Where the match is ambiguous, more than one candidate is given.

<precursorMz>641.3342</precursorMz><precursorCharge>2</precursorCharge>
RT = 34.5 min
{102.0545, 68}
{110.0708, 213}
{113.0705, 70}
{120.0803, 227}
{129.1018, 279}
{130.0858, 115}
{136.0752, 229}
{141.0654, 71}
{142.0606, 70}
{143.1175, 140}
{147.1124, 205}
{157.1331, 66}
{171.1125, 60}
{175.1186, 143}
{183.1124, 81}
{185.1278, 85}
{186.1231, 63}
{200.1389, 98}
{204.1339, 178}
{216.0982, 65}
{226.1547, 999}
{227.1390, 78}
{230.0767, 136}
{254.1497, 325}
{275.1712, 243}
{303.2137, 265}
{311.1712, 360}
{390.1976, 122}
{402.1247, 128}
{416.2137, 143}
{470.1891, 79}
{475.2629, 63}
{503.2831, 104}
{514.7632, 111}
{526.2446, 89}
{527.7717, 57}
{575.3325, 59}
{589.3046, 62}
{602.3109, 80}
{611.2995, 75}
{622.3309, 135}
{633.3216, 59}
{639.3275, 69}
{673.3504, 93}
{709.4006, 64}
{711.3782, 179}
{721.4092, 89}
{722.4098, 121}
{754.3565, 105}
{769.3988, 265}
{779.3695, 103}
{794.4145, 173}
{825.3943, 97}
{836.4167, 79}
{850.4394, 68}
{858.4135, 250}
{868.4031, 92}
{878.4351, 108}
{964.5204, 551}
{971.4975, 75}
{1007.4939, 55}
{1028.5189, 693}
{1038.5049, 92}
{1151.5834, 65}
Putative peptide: [Delta:H(2)C(2)]-NIGIM[Oxidation]AHIDAGK, probability 0.90
Error: -0.7 ppm
Bonds covered: 10 of 11
Precursor neutral mass: 1280.654 Da
Order taken from the database: A6-H7
Marked peaks: {"147.11": "y1 +K", "204.13": "y2 +G", "275.17": "y3 +A", "390.20": "y4 +D", "503.28": "y5 +I", "711.38": "y7 +AH", "858.41": "y8 +M[Oxidation]", "971.50": "y9 +I", "1028.52": "y10 +G", "514.76": "y10²⁺", "141.07": "b1 +[Delta:H(2)C(2)]-N", "254.15": "b2 +I", "311.17": "b3 +G", "1007.49": "b9", "129.10": "y1-H2O", "130.09": "y1-NH3", "186.12": "y2-H2O", "622.33": "y6-H2O", "794.41": "y8-CH4SO", "964.52": "y10-CH4SO", "113.07": "a1", "226.15": "a2", "143.12": "internal-IG-CO", "171.11": "internal-IG", "110.07": "imm H"}

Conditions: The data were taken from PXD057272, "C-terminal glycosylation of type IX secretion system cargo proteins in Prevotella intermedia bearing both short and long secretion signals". Source organism: Prevotella intermedia ATCC 25611 = DSM 20706. The sample: strain: ATCC 25611; medium: brain-heart infusion and tryptic soy broth with hemin, vitamin K and cysteine; time: 24 h growth. Protein digestion was performed with trypsin. Measurements were performed with Orbitrap Fusion Lumos as the instrument.